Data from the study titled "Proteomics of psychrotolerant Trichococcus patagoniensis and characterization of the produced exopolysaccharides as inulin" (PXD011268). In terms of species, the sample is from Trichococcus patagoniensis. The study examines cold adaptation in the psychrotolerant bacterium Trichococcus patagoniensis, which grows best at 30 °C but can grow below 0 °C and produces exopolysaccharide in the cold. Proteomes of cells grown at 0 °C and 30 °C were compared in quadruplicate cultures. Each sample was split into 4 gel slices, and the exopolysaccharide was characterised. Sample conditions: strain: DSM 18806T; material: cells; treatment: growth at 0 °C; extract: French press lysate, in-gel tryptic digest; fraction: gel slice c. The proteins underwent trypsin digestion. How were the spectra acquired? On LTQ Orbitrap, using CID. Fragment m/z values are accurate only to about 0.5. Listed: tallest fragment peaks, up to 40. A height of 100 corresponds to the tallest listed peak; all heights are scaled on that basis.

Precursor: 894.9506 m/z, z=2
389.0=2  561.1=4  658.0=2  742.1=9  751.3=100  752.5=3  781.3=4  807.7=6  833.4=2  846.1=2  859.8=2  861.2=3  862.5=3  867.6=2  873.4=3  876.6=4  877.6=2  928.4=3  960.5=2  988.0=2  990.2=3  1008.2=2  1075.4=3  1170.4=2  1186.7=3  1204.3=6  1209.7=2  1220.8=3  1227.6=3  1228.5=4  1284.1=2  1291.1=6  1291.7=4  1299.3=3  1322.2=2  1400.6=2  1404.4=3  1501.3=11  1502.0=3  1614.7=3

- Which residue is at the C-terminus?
  R, that is, arginine.

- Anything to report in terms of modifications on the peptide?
  Modified: yes (oxidation on M8).

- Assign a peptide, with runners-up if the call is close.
  SSIPLSEM(ox)FGYATTLR
ID confidence: 0.99

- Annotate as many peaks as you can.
  389.0 (y3+) | 561.1 (y5+) | 742.1 (y13-H2O++) | 751.3 (y13++) | 781.3 (y7+) | 807.7 (y14++) | 861.2 (b8+) | 928.4 (y8+) | 990.2 (b9-H2O+) | 1008.2 (b9+) | 1075.4 (y9+) | 1204.3 (y10+) | 1228.5 (b11+) | 1299.3 (b12+) | 1400.6 (b13+) | 1404.4 (y12+) | 1501.3 (b14+ or y13+)